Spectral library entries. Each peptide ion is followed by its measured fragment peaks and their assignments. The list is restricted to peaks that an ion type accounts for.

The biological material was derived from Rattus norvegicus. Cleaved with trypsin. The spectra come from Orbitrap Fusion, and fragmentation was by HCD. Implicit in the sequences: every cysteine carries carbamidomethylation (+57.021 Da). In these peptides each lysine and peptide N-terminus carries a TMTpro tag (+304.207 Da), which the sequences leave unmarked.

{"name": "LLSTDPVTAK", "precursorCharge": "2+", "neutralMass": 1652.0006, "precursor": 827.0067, "ions": [
  {"m_z": 169.1333, "abundance": 44, "ion": "internal PV-CO"},
  {"m_z": 197.1282, "abundance": 22, "ion": "internal PV"},
  {"m_z": 280.1655, "abundance": 36, "ion": "internal PVT-H2O"},
  {"m_z": 298.1760, "abundance": 27, "ion": "internal PVT"},
  {"m_z": 305.2143, "abundance": 320, "ion": "intact tag"},
  {"m_z": 369.2133, "abundance": 25, "ion": "internal PVTA"},
  {"m_z": 390.3034, "abundance": 314, "ion": "a(1)"},
  {"m_z": 417.1974, "abundance": 25, "ion": "internal LSTD"},
  {"m_z": 418.2983, "abundance": 837, "ion": "b(1)"},
  {"m_z": 451.3196, "abundance": 540, "ion": "y(1)"},
  {"m_z": 503.3876, "abundance": 60, "ion": "a(2)"},
  {"m_z": 522.3568, "abundance": 330, "ion": "y(2)"},
  {"m_z": 531.3822, "abundance": 385, "ion": "b(2)"},
  {"m_z": 590.4199, "abundance": 29, "ion": "a(3)"},
  {"m_z": 600.4030, "abundance": 33, "ion": "b(3)-H2O"},
  {"m_z": 618.4142, "abundance": 205, "ion": "b(3)"},
  {"m_z": 623.4044, "abundance": 497, "ion": "y(3)"},
  {"m_z": 691.4673, "abundance": 31, "ion": "a(4)"},
  {"m_z": 701.4515, "abundance": 46, "ion": "b(4)-H2O"},
  {"m_z": 719.4623, "abundance": 101, "ion": "b(4)"},
  {"m_z": 722.4722, "abundance": 61, "ion": "y(4)"},
  {"m_z": 801.5148, "abundance": 67, "ion": "y(5)-H2O"},
  {"m_z": 816.4777, "abundance": 69, "ion": "b(5)-H2O"},
  {"m_z": 818.0012, "abundance": 34, "ion": "precursor-H2O^2+"},
  {"m_z": 819.5254, "abundance": 980, "ion": "y(5)"},
  {"m_z": 834.4886, "abundance": 999, "ion": "b(5)"},
  {"m_z": 931.5415, "abundance": 28, "ion": "b(6)"},
  {"m_z": 934.5520, "abundance": 85, "ion": "y(6)"},
  {"m_z": 1002.6146, "abundance": 42, "ion": "a(7)"},
  {"m_z": 1030.6094, "abundance": 133, "ion": "b(7)"},
  {"m_z": 1035.5995, "abundance": 74, "ion": "y(7)"},
  {"m_z": 1113.6450, "abundance": 33, "ion": "b(8)-H2O"},
  {"m_z": 1122.6313, "abundance": 116, "ion": "y(8)"},
  {"m_z": 1131.6592, "abundance": 57, "ion": "b(8)"},
  {"m_z": 1184.6853, "abundance": 23, "ion": "b(9)-H2O"},
  {"m_z": 1202.6956, "abundance": 36, "ion": "b(9)"},
  {"m_z": 1235.7164, "abundance": 112, "ion": "y(9)"}
]}
ID confidence: 99%

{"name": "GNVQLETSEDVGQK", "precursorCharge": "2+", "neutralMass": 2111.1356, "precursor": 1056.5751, "ions": [
  {"m_z": 305.2144, "abundance": 618, "ion": "intact tag"},
  {"m_z": 362.2360, "abundance": 378, "ion": "b(1)"},
  {"m_z": 448.2844, "abundance": 94, "ion": "a(2)"},
  {"m_z": 451.3200, "abundance": 939, "ion": "y(1)"},
  {"m_z": 476.2788, "abundance": 798, "ion": "b(2)"},
  {"m_z": 547.3525, "abundance": 465, "ion": "a(3)"},
  {"m_z": 575.3472, "abundance": 865, "ion": "b(3)"},
  {"m_z": 579.3783, "abundance": 248, "ion": "y(2)"},
  {"m_z": 636.3997, "abundance": 922, "ion": "y(3)"},
  {"m_z": 675.4108, "abundance": 189, "ion": "a(4)"},
  {"m_z": 703.4056, "abundance": 999, "ion": "b(4)"},
  {"m_z": 735.4682, "abundance": 836, "ion": "y(4)"},
  {"m_z": 788.4955, "abundance": 120, "ion": "a(5)"},
  {"m_z": 816.4894, "abundance": 484, "ion": "b(5)"},
  {"m_z": 850.4944, "abundance": 338, "ion": "y(5)"},
  {"m_z": 945.5315, "abundance": 537, "ion": "b(6)"},
  {"m_z": 979.5375, "abundance": 171, "ion": "y(6)"},
  {"m_z": 1046.5792, "abundance": 251, "ion": "b(7)"},
  {"m_z": 1048.0645, "abundance": 196, "ion": "precursor-NH3^2+"},
  {"m_z": 1066.5691, "abundance": 279, "ion": "y(7)"},
  {"m_z": 1133.6106, "abundance": 140, "ion": "b(8)"},
  {"m_z": 1167.6171, "abundance": 339, "ion": "y(8)"},
  {"m_z": 1296.6581, "abundance": 241, "ion": "y(9)"},
  {"m_z": 1377.6801, "abundance": 451, "ion": "b(10)"},
  {"m_z": 1409.7452, "abundance": 97, "ion": "y(10)"},
  {"m_z": 1476.7476, "abundance": 101, "ion": "b(11)"}
]}
ID confidence: 99%

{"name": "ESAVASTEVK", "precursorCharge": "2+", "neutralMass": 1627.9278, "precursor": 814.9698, "ions": [
  {"m_z": 305.2145, "abundance": 999, "ion": "intact tag"},
  {"m_z": 406.2620, "abundance": 78, "ion": "a(1)"},
  {"m_z": 434.2571, "abundance": 365, "ion": "b(1)"},
  {"m_z": 451.3200, "abundance": 584, "ion": "y(1)"},
  {"m_z": 521.2888, "abundance": 184, "ion": "b(2)"},
  {"m_z": 550.3882, "abundance": 181, "ion": "y(2)"},
  {"m_z": 564.3307, "abundance": 120, "ion": "a(3)"},
  {"m_z": 592.3262, "abundance": 316, "ion": "b(3)"},
  {"m_z": 663.3998, "abundance": 66, "ion": "a(4)"},
  {"m_z": 679.4310, "abundance": 85, "ion": "y(3)"},
  {"m_z": 691.3945, "abundance": 292, "ion": "b(4)"},
  {"m_z": 762.4319, "abundance": 172, "ion": "b(5)"},
  {"m_z": 780.4786, "abundance": 86, "ion": "y(4)"},
  {"m_z": 806.4649, "abundance": 63, "ion": "precursor-NH3^2+"},
  {"m_z": 867.5106, "abundance": 89, "ion": "y(5)"},
  {"m_z": 938.5468, "abundance": 123, "ion": "y(6)"},
  {"m_z": 1079.5519, "abundance": 83, "ion": "b(8)"},
  {"m_z": 1178.6207, "abundance": 62, "ion": "b(9)"}
]}
ID confidence: 99%

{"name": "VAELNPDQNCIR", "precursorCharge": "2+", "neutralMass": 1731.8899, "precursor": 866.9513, "ions": [
  {"m_z": 158.0924, "abundance": 57, "ion": "y(1)-NH3"},
  {"m_z": 175.1190, "abundance": 344, "ion": "y(1)"},
  {"m_z": 275.0810, "abundance": 59, "ion": "internal NC"},
  {"m_z": 288.2033, "abundance": 51, "ion": "y(2)"},
  {"m_z": 305.2144, "abundance": 381, "ion": "intact tag"},
  {"m_z": 341.1454, "abundance": 113, "ion": "internal PDQ"},
  {"m_z": 376.2879, "abundance": 410, "ion": "a(1)"},
  {"m_z": 404.2829, "abundance": 634, "ion": "b(1)"},
  {"m_z": 431.2072, "abundance": 60, "ion": "y(3)-NH3"},
  {"m_z": 448.2340, "abundance": 64, "ion": "y(3)"},
  {"m_z": 455.1883, "abundance": 119, "ion": "internal NPDQ"},
  {"m_z": 475.3198, "abundance": 242, "ion": "b(2)"},
  {"m_z": 545.2501, "abundance": 83, "ion": "y(4)-NH3"},
  {"m_z": 562.2754, "abundance": 68, "ion": "y(4)"},
  {"m_z": 576.3674, "abundance": 86, "ion": "a(3)"},
  {"m_z": 604.3621, "abundance": 375, "ion": "b(3)"},
  {"m_z": 673.3079, "abundance": 98, "ion": "y(5)-NH3"},
  {"m_z": 690.3345, "abundance": 999, "ion": "y(5)"},
  {"m_z": 717.4462, "abundance": 202, "ion": "b(4)"},
  {"m_z": 831.4890, "abundance": 276, "ion": "b(5)"},
  {"m_z": 885.3871, "abundance": 73, "ion": "y(7)-NH3"},
  {"m_z": 902.4130, "abundance": 251, "ion": "y(7)"},
  {"m_z": 903.4166, "abundance": 267, "ion": "y(7) iso1"},
  {"m_z": 1016.4550, "abundance": 72, "ion": "y(8)"},
  {"m_z": 1043.5684, "abundance": 61, "ion": "b(7)"},
  {"m_z": 1129.5404, "abundance": 105, "ion": "y(9)"},
  {"m_z": 1329.6187, "abundance": 109, "ion": "y(11)"}
]}
ID confidence: 99%

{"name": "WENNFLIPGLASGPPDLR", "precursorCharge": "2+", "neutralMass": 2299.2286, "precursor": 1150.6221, "ions": [
  {"m_z": 120.0809, "abundance": 27, "ion": "F immonium"},
  {"m_z": 155.0816, "abundance": 28, "ion": "internal PG"},
  {"m_z": 175.1190, "abundance": 172, "ion": "y(1)"},
  {"m_z": 268.1659, "abundance": 24, "ion": "internal IPG"},
  {"m_z": 271.1761, "abundance": 51, "ion": "y(2)-NH3"},
  {"m_z": 288.2029, "abundance": 999, "ion": "y(2)"},
  {"m_z": 305.2142, "abundance": 162, "ion": "intact tag"},
  {"m_z": 310.1394, "abundance": 46, "ion": "internal PPD"},
  {"m_z": 339.2019, "abundance": 29, "ion": "internal PGLA"},
  {"m_z": 463.2986, "abundance": 145, "ion": "a(1)"},
  {"m_z": 491.2933, "abundance": 187, "ion": "b(1)"},
  {"m_z": 580.3079, "abundance": 77, "ion": "y(5)-NH3"},
  {"m_z": 592.3399, "abundance": 29, "ion": "a(2)"},
  {"m_z": 597.3350, "abundance": 80, "ion": "y(5)"},
  {"m_z": 620.3362, "abundance": 133, "ion": "b(2)"},
  {"m_z": 637.3302, "abundance": 52, "ion": "y(6)-NH3"},
  {"m_z": 654.3570, "abundance": 50, "ion": "y(6)"},
  {"m_z": 734.3784, "abundance": 104, "ion": "b(3)"},
  {"m_z": 741.3883, "abundance": 81, "ion": "y(7)"},
  {"m_z": 812.4255, "abundance": 36, "ion": "y(8)"},
  {"m_z": 820.4278, "abundance": 37, "ion": "a(4)"},
  {"m_z": 848.4211, "abundance": 144, "ion": "b(4)"},
  {"m_z": 967.4937, "abundance": 90, "ion": "a(5)"},
  {"m_z": 982.5269, "abundance": 32, "ion": "y(10)"},
  {"m_z": 995.4886, "abundance": 207, "ion": "b(5)"},
  {"m_z": 1079.5826, "abundance": 440, "ion": "y(11)"},
  {"m_z": 1080.5854, "abundance": 482, "ion": "a(6)"},
  {"m_z": 1091.5548, "abundance": 26, "ion": "b(6)-NH3"},
  {"m_z": 1108.5734, "abundance": 225, "ion": "b(6)"},
  {"m_z": 1192.6653, "abundance": 82, "ion": "y(12)"},
  {"m_z": 1204.6372, "abundance": 26, "ion": "b(7)-NH3"},
  {"m_z": 1221.6577, "abundance": 125, "ion": "b(7)"},
  {"m_z": 1222.6589, "abundance": 126, "ion": "b(7) iso1"},
  {"m_z": 1305.7527, "abundance": 43, "ion": "y(13)"},
  {"m_z": 1306.7546, "abundance": 59, "ion": "y(13) iso1"}
]}
ID confidence: 99%